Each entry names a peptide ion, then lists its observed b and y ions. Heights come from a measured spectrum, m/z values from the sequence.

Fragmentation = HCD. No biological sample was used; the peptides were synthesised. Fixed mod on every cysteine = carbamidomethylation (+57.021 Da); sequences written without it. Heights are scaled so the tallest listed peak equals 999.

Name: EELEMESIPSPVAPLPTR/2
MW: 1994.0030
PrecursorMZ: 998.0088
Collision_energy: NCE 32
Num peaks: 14
259.092 70 b2
372.177 50 b3
373.219 40 y3
501.219 40 b4
583.356 70 y5
632.260 20 b5
654.393 40 y6
850.515 70 y8
1034.599 999 y10
1147.683 60 y11
1234.715 110 y12
1363.758 80 y13
1494.798 50 y14
1623.841 20 y15

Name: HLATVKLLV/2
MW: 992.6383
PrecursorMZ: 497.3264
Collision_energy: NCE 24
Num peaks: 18
118.086 250 y1
231.170 220 y2
251.150 669 b2
322.187 80 b3
325.703 30 b6^2
344.254 50 y3
382.245 380 b7^2
423.235 40 b4
438.787 999 b8^2
472.349 50 y4
522.303 160 b5
571.418 50 y5
650.398 190 b6
672.465 70 y6
743.503 589 y7
763.482 220 b7
856.587 150 y8
876.567 130 b8

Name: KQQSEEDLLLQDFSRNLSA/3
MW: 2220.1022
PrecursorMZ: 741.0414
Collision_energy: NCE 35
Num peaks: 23
177.087 529 y2
257.161 60 b2
365.672 40 b6^2
385.219 120 b3
423.185 150 b7^2
472.251 50 b4
479.727 60 b8^2
536.269 50 b9^2
560.315 130 y5
601.294 90 b5
647.347 250 y6
730.337 130 b6
794.416 519 y7
845.364 749 b7
909.442 719 y8
958.448 999 b8
966.477 280 b16^2
1023.019 60 b17^2
1037.501 539 y9
1066.535 40 b18^2
1071.532 659 b9
1150.585 230 y10
1184.616 100 b10

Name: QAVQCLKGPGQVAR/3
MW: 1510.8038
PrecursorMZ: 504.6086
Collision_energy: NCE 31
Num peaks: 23
175.119 110 y1
200.103 110 b2
246.156 70 y2
299.171 110 b3
314.182 190 y6^2
342.693 110 y7^2
345.224 130 y3
406.741 330 y8^2
427.230 30 b4
463.283 170 y9^2
473.283 60 y4
530.305 200 y5
543.298 689 y10^2
607.327 340 y11^2
627.357 340 y6
656.861 380 y12^2
669.353 10 b13^2
684.379 999 y7
692.380 160 y13^2
700.345 20 b6
812.474 210 y8
925.558 50 y9
1085.588 30 y10

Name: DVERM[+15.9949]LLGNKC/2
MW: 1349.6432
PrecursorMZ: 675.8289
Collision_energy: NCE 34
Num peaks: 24
179.048 999 y1
215.103 220 b2
307.143 789 y2
324.145 40 b5^2
344.145 30 b3
380.687 30 b6^2
421.186 140 y3
465.739 20 b8^2
478.208 440 y4
500.246 230 b4
504.260 60 y8^2
568.781 50 y9^2
586.808 90 b10^2
591.292 150 y5
618.315 140 y10^2
647.282 190 b5
704.376 30 y6
760.366 350 b6
851.411 20 y7
873.450 599 b7
930.471 270 b8
1044.514 340 b9
1136.555 20 y9
1172.609 50 b10

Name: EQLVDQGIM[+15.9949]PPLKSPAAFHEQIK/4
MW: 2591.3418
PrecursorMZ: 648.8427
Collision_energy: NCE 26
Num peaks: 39
147.113 55 y1
258.108 516 b2
260.197 33 y2
327.682 44 y5^2
371.193 307 b3
388.255 22 y3
401.216 33 y6^2
436.735 33 y7^2
470.261 66 b4
517.298 33 y4
520.780 99 y9^2
521.628 110 y14^3
564.296 77 y10^2
570.640 230 y15^3
585.288 33 b5
608.334 110 y16^3
627.341 538 y17^3
628.343 143 y11^2
654.357 88 y5
670.028 274 y18^3
708.370 867 y19^3
733.412 88 y13^2
741.393 318 y20^3
770.368 44 b7
779.087 154 y21^3
781.938 999 y14^2
801.425 44 y6
855.456 461 y15^2
872.462 55 y7
883.452 22 b8
911.998 77 y16^2
940.509 692 y17^2
943.500 22 y8
1004.538 88 y18^2
1038.533 11 b19^2
1040.552 55 y9
1062.051 252 y19^2
1111.586 22 y20^2
1127.584 44 y10

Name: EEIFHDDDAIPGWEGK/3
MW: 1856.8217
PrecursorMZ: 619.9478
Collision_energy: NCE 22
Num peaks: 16
204.134 20 y2
259.092 20 b2
337.169 689 y6^2
393.711 20 y7^2
501.196 10 b8^2
536.715 90 b9^2
576.278 40 y5
593.257 30 b10^2
656.304 10 b5
673.330 999 y6
743.833 10 y13^2
786.414 10 y7
800.376 30 y14^2
1001.385 10 b8
1072.422 400 b9
1185.506 140 b10

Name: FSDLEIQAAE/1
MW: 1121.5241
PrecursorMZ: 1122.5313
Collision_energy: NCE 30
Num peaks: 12
148.060 190 y1
219.098 120 y2
235.108 120 b2
350.135 849 b3
418.193 280 y4
463.219 450 b4
531.277 180 y5
592.261 999 b5
660.320 150 y6
705.345 330 b6
833.404 150 b7
904.441 190 b8